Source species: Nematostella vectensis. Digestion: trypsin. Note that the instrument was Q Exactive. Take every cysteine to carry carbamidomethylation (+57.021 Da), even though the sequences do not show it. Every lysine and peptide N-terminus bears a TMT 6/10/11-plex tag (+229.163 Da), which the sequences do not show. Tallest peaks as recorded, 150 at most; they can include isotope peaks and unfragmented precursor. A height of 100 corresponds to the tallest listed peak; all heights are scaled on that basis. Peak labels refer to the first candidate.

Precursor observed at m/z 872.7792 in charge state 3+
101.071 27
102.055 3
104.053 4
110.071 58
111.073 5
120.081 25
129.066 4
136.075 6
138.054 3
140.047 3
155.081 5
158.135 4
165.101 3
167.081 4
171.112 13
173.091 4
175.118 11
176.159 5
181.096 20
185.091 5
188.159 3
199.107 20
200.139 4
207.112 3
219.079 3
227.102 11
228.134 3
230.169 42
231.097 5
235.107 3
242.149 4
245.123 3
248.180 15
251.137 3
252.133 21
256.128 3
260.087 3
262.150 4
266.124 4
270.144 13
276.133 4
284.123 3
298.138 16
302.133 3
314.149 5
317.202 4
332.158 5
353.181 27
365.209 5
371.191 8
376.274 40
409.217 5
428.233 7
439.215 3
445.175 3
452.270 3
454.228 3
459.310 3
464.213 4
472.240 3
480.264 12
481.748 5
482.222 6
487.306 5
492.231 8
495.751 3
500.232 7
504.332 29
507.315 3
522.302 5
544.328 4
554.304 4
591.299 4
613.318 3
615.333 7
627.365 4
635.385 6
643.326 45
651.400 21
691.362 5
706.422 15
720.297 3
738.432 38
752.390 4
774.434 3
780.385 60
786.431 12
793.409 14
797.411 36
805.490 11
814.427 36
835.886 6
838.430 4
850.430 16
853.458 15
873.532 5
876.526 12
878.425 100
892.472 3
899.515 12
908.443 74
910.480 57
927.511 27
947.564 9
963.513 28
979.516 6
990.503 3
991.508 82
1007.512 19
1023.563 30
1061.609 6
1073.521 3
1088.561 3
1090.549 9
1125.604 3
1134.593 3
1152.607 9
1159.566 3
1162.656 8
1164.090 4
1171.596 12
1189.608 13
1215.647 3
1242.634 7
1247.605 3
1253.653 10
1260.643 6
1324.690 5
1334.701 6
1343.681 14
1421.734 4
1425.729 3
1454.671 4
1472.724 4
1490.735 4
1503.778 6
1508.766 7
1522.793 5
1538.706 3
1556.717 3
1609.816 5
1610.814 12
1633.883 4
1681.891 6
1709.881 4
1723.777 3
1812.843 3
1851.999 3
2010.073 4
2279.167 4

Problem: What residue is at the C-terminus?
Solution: That is arginine (R).

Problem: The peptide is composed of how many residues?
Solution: 22 residues long.

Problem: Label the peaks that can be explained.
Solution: 101.071 immonium Q | 110.071 immonium H | 111.073 immonium H iso1 | 120.081 immonium F | 136.075 immonium Y | 175.118 y1 | 230.169 whole tag | 242.149 internal-AAV | 245.123 y2-NH3 | 260.087 internal-SGD | 262.150 y2 | 317.202 b1 | 409.217 y3 | 452.270 a2 | 480.264 b2 | 495.751 b6-NH3(2+) | 522.302 y4 | 615.333 a3 | 635.385 y5 | 643.326 b3 | 706.422 y6 | 752.390 a4 | 780.385 b4 | 805.490 y7 | 876.526 y8 | 908.443 b5 | 947.564 y9 | 979.516 a6 | 1007.512 b6 | 1061.609 y10 | 1090.549 b7-H2O | 1162.656 y11 | 1334.701 y13 | 1421.734 y14 | 1454.671 b11 | 1508.766 y15 | 1609.816 y16 | 1723.777 b14-NH3

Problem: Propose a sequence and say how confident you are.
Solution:
#1 SYYHQVTSSGDTNAAVALLFSR (prob. 0.99)